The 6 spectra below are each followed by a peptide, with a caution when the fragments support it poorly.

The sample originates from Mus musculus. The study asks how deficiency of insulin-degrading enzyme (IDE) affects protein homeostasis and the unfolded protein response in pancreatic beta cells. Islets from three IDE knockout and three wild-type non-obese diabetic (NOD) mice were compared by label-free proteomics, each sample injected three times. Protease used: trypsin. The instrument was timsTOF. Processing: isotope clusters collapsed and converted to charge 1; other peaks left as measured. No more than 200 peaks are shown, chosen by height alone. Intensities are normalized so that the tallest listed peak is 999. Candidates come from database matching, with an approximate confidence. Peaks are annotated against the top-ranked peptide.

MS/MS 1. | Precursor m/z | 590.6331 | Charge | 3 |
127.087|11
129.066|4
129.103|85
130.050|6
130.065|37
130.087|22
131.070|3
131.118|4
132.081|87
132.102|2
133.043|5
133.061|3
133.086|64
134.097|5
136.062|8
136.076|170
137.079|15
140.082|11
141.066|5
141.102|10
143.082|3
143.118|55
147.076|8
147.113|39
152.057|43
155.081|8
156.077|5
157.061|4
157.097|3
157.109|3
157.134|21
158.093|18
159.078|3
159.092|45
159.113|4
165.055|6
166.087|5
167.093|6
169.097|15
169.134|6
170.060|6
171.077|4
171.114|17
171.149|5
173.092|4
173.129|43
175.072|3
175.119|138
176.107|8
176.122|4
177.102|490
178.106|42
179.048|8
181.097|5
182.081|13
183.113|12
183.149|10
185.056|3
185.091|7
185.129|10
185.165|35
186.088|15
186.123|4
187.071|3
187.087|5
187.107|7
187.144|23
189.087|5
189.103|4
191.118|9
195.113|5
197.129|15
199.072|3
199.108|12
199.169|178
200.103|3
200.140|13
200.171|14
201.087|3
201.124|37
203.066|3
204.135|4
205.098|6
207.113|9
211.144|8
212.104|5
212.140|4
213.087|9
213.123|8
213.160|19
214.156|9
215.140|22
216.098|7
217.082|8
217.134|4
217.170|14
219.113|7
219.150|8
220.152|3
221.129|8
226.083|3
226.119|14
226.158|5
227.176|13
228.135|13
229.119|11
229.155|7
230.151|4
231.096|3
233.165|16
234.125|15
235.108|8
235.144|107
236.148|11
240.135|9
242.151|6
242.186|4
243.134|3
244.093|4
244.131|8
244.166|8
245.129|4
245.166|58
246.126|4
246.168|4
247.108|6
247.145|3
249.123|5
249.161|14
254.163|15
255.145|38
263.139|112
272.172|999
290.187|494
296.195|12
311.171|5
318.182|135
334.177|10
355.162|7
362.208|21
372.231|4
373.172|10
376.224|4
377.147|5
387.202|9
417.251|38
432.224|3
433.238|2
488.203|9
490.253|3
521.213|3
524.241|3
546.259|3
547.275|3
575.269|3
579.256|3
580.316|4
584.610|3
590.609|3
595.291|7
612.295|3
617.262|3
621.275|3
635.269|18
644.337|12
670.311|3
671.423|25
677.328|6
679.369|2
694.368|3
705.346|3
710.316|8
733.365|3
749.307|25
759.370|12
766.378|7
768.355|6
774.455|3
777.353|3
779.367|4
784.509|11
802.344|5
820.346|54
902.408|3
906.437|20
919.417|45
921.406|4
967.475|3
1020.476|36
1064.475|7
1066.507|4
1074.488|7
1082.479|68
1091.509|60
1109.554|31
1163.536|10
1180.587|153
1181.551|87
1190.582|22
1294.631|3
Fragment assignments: 136.076 immonium Y, 137.079 immonium Y isotope, 143.118 int(VA-CO), 157.109 y1-H2O, 158.093 y1-NH3, 171.114 int(VA), 175.119 y1, 176.122 y1 isotope, 177.102 a1, 178.106 a1 isotope, 185.091 int(DP-CO), 185.165 int(LV-CO), 186.088 int(AN), 205.098 b1, 213.087 int(DP), 213.160 int(LV), 235.144 int(VY-CO), 236.148 int(VY-CO) isotope, 244.131 int(KD), 254.163 y2-H2O, 255.145 y2-NH3, 263.139 int(VY), 272.172 y2, 290.187 a2, 318.182 b2, 334.177 int(YVA), 355.162 int(DEK-H2O), 362.208 int(VYV), 373.172 int(DEK), 376.224 int(LVY), 377.147 int(NFD), 387.202 y3, 417.251 b3, 432.224 int(VANF), 488.203 int(DEKD), 546.259 y9 2+, 580.316 b4, 644.337 y5, 677.328 y11 2+, 759.370 y6, 906.437 y7, 1020.476 y8, 1074.488 y9-NH3, 1091.509 y9, 1190.582 y10
Top candidate: (+57.02)-FLVYVANFDEKDPR
ID confidence: more likely than not

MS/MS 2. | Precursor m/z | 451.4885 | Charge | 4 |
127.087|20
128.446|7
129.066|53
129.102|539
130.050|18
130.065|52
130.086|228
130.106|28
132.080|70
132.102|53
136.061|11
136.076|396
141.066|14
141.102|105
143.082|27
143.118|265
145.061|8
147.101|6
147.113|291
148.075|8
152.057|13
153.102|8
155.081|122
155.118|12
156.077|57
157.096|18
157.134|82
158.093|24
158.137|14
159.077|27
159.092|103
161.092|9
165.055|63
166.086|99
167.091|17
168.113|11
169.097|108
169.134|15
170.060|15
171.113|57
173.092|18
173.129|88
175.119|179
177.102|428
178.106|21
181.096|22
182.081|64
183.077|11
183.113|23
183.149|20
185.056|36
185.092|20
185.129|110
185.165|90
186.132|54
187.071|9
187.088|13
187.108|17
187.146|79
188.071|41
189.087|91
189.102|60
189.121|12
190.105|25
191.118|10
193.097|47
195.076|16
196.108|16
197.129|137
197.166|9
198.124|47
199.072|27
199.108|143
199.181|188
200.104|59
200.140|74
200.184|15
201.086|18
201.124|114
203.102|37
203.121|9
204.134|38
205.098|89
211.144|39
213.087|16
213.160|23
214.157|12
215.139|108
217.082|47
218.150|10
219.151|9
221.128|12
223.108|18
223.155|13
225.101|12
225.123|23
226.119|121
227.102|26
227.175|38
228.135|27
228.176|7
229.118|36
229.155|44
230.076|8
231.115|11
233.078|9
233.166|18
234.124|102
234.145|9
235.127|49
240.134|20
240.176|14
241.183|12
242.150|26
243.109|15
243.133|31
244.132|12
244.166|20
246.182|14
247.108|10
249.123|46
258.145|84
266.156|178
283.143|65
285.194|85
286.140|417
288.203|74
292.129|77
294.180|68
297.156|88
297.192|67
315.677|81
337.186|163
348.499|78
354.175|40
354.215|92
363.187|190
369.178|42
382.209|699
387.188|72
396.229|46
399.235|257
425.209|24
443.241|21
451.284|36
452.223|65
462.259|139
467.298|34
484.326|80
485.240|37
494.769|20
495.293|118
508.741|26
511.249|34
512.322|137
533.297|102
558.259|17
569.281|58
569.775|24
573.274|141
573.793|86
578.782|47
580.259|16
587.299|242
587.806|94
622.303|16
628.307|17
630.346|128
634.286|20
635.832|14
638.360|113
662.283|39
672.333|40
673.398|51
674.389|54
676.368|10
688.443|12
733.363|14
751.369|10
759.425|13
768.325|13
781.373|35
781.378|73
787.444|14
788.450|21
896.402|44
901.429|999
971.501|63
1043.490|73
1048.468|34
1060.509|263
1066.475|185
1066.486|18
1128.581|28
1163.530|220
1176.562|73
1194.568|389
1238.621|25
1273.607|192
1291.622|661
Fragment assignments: 129.102 y1-H2O, 130.086 y1-NH3, 147.113 y1, 168.113 b2-H2O, 169.097 b2-NH3, 173.092 y3-H2O 2+, 191.118 b4-H2O 2+, 200.104 int(GAA), 226.119 int(PGA), 242.150 int(AAV), 258.145 y2-H2O, 285.194 b3, 297.156 int(PGAA), 315.677 y6 2+, 363.187 y3, 382.209 b4-NH3, 387.188 int(AVSE), 396.229 b9-NH3 2+, 399.235 b4, 462.259 y4, 484.326 a5, 495.293 b5-NH3, 512.322 b5, 533.297 y5, 569.281 y11 2+, 578.782 b12-NH3 2+, 587.299 b12 2+, 587.806 b12 2+ isotope, 630.346 y6, 635.832 b13 2+, 751.369 y15-NH3 2+, 896.402 y8, 1043.490 b11-NH3, 1060.509 b11, 1176.562 y12-H2O, 1194.568 y12, 1273.607 y13-H2O, 1291.622 y13
Top candidate: KGVNLPGAAVDLPAVSEK plus a calcium ion in place of two protons (+37.947 Da), site not determined
ID confidence: highly likely
From protein: Pyruvate kinase PKM (Pkm, P52480); Protein's organism: Mus musculus

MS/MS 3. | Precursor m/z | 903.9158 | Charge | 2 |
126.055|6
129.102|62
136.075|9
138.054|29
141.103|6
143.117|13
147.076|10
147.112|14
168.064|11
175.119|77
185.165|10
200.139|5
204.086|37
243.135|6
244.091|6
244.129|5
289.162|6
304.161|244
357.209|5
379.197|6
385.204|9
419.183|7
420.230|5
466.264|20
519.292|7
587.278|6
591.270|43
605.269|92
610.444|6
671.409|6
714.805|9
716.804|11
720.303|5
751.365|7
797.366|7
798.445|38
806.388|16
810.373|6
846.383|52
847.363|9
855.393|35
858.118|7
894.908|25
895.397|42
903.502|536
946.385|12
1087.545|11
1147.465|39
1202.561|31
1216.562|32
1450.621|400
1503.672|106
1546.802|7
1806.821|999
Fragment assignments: 175.119 y1, 200.139 int(AK), 244.129 int(KD), 304.161 y2, 357.209 b3, 419.183 y3, 591.270 b5, 605.269 y4, 716.804 y12-H2O 2+, 720.303 y5, 847.363 y14 2+, 894.908 p-H2O 2+, 895.397 p-NH3 2+, 946.385 y7, 1087.545 b10, 1202.561 b11, 1216.562 y10, 1450.621 y12, 1503.672 b13, 1806.821 p
Top candidate: IKDPDAAKPEDWDER plus a sodium ion in place of a proton (+21.982 Da), site not determined
ID confidence: highly likely
From protein: Calreticulin (Calr, P14211); Protein's organism: Mus musculus

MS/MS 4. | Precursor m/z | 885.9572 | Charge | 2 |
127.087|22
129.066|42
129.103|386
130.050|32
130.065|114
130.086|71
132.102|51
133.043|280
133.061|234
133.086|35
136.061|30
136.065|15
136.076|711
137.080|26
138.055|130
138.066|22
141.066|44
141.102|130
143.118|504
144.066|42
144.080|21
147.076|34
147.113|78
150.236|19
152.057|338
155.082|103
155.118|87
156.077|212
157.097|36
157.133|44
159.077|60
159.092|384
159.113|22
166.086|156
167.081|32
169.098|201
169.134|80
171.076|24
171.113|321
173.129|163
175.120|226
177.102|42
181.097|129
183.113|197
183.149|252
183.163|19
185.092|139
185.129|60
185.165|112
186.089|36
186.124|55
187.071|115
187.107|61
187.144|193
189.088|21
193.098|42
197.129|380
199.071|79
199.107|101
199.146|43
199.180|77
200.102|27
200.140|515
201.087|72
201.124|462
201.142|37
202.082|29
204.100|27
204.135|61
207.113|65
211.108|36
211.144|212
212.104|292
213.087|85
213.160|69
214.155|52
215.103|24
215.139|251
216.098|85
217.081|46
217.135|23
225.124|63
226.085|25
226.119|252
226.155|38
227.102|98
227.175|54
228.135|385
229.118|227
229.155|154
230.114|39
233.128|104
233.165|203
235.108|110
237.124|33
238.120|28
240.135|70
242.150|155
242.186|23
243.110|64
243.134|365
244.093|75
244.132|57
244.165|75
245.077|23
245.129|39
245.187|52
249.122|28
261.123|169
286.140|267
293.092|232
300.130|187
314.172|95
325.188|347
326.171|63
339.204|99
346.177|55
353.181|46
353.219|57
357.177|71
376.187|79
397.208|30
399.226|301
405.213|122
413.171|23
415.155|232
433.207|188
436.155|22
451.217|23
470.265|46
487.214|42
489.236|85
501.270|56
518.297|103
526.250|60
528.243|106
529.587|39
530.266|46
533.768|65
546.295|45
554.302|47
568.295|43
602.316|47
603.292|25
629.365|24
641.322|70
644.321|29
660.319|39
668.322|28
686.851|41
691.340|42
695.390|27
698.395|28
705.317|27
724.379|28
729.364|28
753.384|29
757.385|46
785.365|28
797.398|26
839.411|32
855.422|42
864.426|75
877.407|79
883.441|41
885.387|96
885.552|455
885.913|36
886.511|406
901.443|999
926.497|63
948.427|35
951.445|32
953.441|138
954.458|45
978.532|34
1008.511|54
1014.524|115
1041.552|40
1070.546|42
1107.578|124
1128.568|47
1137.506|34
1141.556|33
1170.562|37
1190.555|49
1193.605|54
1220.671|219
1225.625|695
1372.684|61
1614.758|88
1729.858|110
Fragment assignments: 136.076 immonium Y, 137.080 immonium Y isotope, 138.066 y1-H2O, 143.118 a2, 156.077 y1, 171.113 b2, 243.110 y2, 286.140 int(GLD), 300.130 y3, 325.188 int(PNL), 376.187 int(LDF), 399.226 b4, 415.155 y4, 433.207 int(GLDF), 451.217 y8 2+, 518.297 a5, 528.243 y5, 546.295 b5, 602.316 int(PYLID), 641.322 y6, 686.851 y12 2+, 757.385 b7, 883.441 y8-H2O, 901.443 y8, 1014.524 y9, 1128.568 y10, 1225.625 y11, 1372.684 y12
Top candidate: LGLDFPNLPYLIDGSH
ID confidence: almost certain
Specificity: one end was not made by the enzyme

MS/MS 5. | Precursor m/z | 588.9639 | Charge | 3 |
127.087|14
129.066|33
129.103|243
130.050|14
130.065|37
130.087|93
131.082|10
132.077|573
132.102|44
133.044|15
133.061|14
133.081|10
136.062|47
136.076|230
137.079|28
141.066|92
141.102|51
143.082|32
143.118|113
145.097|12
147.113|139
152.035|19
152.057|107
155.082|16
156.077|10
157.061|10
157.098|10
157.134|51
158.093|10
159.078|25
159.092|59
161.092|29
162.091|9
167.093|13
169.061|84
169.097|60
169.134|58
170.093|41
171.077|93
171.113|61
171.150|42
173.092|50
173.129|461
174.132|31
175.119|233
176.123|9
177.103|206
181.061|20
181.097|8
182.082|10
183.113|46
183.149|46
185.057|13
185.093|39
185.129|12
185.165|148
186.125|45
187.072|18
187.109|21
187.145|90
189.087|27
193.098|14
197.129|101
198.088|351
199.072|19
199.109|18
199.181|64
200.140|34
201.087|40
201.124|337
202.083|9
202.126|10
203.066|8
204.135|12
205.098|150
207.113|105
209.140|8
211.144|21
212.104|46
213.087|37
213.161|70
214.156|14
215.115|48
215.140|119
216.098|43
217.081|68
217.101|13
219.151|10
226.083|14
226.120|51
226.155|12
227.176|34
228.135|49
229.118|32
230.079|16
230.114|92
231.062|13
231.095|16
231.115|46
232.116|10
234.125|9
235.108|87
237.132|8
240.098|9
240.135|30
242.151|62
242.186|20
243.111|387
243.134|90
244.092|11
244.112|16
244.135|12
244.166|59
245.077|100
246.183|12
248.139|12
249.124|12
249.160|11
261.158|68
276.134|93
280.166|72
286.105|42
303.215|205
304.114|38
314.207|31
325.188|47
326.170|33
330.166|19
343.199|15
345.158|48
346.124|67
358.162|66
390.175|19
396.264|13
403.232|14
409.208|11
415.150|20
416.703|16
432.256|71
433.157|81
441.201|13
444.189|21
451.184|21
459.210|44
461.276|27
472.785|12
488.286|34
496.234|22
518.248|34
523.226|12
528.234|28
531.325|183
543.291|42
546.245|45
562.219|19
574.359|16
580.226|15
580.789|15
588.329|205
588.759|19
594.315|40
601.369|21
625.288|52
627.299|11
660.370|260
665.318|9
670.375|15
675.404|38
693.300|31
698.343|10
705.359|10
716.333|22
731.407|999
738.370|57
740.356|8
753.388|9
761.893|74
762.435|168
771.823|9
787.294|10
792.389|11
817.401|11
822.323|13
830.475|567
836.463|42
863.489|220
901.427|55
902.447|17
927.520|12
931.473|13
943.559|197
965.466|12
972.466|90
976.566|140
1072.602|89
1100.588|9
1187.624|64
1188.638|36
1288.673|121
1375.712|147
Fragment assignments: 158.093 y1-NH3, 175.119 y1, 176.123 y1 isotope, 215.115 a2, 226.083 b2-NH3, 243.111 b2, 244.112 b2 isotope, 286.105 int(STD-H2O), 303.215 y2, 304.114 int(STD), 346.124 int(TDE), 358.162 int(DEL), 390.175 b3, 432.256 y3, 433.157 int(STDE), 451.184 int(FSTD), 459.210 int(TDEL), 531.325 y4, 594.315 y10 2+, 660.370 y5, 731.407 y6, 761.893 y13 2+, 822.323 b7, 830.475 y7, 943.559 y8, 1072.602 y9, 1187.624 y10, 1288.673 y11, 1375.712 y12
Top candidate: (+57.02)-GQFSTDELVAEVEKR
ID confidence: more likely than not

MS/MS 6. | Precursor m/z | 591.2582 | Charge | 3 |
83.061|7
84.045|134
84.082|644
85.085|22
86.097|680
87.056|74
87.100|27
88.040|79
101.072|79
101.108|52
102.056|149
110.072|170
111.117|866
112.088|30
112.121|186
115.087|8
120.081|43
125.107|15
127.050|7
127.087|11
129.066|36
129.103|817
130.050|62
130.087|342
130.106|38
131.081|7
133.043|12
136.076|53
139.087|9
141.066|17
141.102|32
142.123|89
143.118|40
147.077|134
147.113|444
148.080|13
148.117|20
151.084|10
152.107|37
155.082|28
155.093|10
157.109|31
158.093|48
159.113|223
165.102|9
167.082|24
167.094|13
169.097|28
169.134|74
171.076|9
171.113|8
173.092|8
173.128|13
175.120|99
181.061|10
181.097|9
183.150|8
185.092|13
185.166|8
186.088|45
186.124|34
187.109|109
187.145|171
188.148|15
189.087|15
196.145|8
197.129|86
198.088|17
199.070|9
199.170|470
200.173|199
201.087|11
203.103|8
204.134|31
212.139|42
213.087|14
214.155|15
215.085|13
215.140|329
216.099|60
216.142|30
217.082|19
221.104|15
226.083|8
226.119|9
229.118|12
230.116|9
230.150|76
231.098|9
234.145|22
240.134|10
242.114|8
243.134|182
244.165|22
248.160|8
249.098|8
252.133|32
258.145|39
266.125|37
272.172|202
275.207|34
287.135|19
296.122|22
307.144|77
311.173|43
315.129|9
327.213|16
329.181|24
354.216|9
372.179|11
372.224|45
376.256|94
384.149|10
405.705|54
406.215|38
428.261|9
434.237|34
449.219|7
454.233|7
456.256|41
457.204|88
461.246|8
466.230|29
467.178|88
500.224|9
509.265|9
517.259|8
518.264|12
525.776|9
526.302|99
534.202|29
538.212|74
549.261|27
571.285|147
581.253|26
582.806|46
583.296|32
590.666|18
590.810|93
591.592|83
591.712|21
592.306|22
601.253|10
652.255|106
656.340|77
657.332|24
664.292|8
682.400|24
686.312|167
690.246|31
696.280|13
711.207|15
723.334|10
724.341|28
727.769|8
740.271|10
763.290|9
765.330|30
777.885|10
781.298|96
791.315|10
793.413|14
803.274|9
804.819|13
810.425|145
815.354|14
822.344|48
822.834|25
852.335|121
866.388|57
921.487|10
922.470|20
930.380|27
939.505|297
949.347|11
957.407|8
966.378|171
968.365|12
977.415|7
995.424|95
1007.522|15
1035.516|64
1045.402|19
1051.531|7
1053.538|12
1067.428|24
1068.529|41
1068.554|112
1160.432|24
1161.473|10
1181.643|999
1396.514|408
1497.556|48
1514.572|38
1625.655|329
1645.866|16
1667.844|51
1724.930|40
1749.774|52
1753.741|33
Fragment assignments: 84.045 immonium E-H2O, 84.082 immonium K-NH3, 85.085 immonium K-NH3 isotope, 88.040 immonium D, 101.108 immonium K, 102.056 immonium E, 112.088 immonium R-NH3, 120.081 b2-NH3 2+, 129.103 y1-H2O, 130.087 y1-NH3, 130.106 y1-H2O isotope, 147.113 y1, 148.117 y1 isotope, 275.207 y2, 327.213 b3, 376.256 y3, 428.261 a4, 456.256 b4, 571.285 b5, 686.312 b6, 690.246 b12-NH3 2+, 740.271 b13-H2O 2+, 804.819 b14-NH3 2+, 815.354 b7, 930.380 b8, 957.407 y8, 1045.402 b9, 1160.432 b10, 1396.514 b12, 1497.556 b13, 1625.655 b14
Top candidate: RVAEDDEDDDVDTKK with a sodium ion in place of a proton (+21.982 Da); the site is not settled
ID confidence: highly likely